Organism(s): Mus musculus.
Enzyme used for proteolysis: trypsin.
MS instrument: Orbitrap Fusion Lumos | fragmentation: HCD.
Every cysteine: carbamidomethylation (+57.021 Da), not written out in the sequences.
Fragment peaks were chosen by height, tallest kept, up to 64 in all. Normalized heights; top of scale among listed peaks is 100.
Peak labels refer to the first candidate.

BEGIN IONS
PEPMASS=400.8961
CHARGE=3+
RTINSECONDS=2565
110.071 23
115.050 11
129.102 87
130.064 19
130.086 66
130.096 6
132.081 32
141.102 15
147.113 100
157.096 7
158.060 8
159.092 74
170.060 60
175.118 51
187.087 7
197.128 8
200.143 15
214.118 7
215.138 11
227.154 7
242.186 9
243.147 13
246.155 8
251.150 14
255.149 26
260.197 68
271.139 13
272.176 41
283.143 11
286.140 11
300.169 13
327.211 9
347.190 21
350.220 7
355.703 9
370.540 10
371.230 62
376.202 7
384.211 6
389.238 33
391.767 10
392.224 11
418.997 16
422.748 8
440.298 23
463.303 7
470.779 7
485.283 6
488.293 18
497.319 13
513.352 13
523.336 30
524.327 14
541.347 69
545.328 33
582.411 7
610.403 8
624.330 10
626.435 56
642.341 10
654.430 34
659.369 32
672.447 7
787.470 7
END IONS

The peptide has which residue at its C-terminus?
K (lysine).

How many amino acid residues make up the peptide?
9 residues in total.

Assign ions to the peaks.
147.11,y1 +K
260.20,y2 +I
389.24,y3 +E
545.33,y5 +GV
659.37,y6 +N
300.17,b2 +WL
129.10,y1-H2O
130.09,y1-NH3
242.19,y2-H2O
371.23,y3-H2O
642.34,y6-NH3
272.18,a2
271.14,internal-NGV
286.14,internal-GVE
159.09,immonium W

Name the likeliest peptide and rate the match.
WLK(gg)NGVEIK (prob. 99%)
Probable second peptide in the scan: RGILTLK (2+), giving b3 327.21, b4 440.30, b5 541.35, b6 654.43